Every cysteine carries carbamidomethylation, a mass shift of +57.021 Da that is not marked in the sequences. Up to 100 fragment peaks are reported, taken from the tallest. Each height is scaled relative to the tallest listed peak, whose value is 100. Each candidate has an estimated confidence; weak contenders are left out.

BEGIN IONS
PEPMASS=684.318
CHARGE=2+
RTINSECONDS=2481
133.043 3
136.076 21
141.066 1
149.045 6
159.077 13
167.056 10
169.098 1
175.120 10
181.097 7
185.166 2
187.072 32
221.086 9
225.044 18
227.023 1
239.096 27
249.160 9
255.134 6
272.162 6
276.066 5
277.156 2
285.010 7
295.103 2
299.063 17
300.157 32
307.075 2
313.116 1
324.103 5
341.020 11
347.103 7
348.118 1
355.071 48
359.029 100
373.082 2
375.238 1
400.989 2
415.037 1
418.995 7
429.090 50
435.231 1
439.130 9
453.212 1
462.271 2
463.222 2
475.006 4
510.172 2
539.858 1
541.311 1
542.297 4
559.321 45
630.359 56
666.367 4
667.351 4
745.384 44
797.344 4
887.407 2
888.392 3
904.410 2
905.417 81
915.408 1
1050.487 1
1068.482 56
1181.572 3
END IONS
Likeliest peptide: DALYCDAPSSIR
Estimated confidence: secure
Modifications: only the fixed ones
Chemical formula: C57H90N16O21S
Calculated monoisotopic mass: 1366.6187 Da
Matched intensity: 56%
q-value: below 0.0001
Protein: Isoleucine--tRNA ligase (ileS, P0C123)
Organism: Brucella abortus
Neutral mass: 1366.621 Da
Marked peaks: Imm-C(cam) (133.043), Imm-Y (136.076), a2+ (159.077), int(AP) (169.098), y1+ (175.120), b2+ (187.072), int(LY-CO) (249.160), a3+ (272.162), int(CD) (276.066), int(LY) (277.156), b3+ (300.157), int(YC) (324.103), int(CDA) (347.103), y3+ (375.238), int(YCD) (439.130), y8++ (453.212), y4+ (462.271), b4+ (463.222), y5-H2O+ (541.311), y5-NH3+ (542.297), y5+ (559.321), y6+ (630.359), y7+ (745.384), y8-H2O+ (887.407), y8-NH3+ (888.392), y8+ (905.417), y9+ (1068.482), y10+ (1181.572)

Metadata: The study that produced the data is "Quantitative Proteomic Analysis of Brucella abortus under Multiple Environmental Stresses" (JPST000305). Origin (species): Brucella abortus. Digestion: trypsin. Instrument = Q Exactive.